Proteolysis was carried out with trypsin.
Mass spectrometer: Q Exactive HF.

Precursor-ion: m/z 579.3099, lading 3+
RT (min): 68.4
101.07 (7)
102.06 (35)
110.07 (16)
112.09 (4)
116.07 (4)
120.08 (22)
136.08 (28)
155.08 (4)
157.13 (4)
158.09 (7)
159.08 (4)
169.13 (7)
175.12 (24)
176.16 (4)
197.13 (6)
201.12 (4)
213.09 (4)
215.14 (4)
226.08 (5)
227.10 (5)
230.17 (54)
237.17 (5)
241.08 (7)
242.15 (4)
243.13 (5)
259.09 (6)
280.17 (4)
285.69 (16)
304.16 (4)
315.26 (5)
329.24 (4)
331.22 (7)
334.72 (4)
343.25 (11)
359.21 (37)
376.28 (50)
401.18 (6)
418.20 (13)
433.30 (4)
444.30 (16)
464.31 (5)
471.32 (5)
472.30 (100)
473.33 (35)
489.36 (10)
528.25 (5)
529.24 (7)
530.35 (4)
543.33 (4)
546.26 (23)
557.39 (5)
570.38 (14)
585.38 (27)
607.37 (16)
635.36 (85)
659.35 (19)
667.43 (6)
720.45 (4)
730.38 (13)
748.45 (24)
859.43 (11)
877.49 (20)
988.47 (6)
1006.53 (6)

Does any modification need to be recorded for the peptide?
Yes. Modification(s): a TMT 6/10/11-plex tag on the N-terminus.

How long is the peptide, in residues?
Peptide length = 12 residues.

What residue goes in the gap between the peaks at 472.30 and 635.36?
The spacing of 163.06 matches tyrosine (Y), whose residue mass is 163.06.

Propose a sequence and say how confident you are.
[TMT6plex]-ELYIEEALQNER 0.99

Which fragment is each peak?
175.12 -> y1+; 304.16 -> y2+; 418.20 -> y3+; 546.26 -> y4+; 659.35 -> y5+; 730.38 -> y6+; 859.43 -> y7+; 988.47 -> y8+; 359.21 -> b1+; 472.30 -> b2+; 635.36 -> b3+; 748.45 -> b4+; 877.49 -> b5+; 1006.53 -> b6+; 158.09 -> y1-NH3+; 401.18 -> y3-NH3+; 528.25 -> y4-H2O+; 529.24 -> y4-NH3+; 331.22 -> a1+; 444.30 -> a2+; 607.37 -> a3+; 720.45 -> a4+; 215.14 -> int IE-CO; 241.08 -> int EE-H2O; 242.15 -> int LQ; 243.13 -> int IE; 259.09 -> int EE; 101.07 -> Q immonium; 102.06 -> E immonium; 112.09 -> R-NH3 immonium; 136.08 -> Y immonium; 230.17 -> cleaved tag

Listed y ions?
y1, y2, y3, y4, y5, y6, y7 and y8.

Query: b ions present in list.
b1, b2, b3, b4, b5 and b6.

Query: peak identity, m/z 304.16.
The ion y2+ accounts for m/z 304.16: the last 2 residues (ER), charge 1+.